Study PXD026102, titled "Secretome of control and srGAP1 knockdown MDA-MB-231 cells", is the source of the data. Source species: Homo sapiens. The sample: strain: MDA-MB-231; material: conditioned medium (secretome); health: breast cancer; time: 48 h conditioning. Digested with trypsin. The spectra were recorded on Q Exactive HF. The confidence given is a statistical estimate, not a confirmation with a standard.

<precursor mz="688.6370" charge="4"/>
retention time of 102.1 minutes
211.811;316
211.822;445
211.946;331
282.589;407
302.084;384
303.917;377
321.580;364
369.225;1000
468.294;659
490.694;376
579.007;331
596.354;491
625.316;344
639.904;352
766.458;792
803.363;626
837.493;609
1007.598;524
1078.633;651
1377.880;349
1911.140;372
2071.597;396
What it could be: {"QSMDLVELVSLFPTLAGLAGLQVPPR": 0.90}
Backbone bonds with an ion: 8 of 25; From protein: Iduronate 2-sulfatase (IDS, P22304); Protein positions: 396-421; Taxon: Homo sapiens
Interpreted peaks: 369.225 [y(3)] | 468.294 [y(4)] | 596.354 [y(5)] | 766.458 [y(7)] | 803.363 [b(7)] | 837.493 [y(8)] | 1007.598 [y(10)] | 1078.633 [y(11)]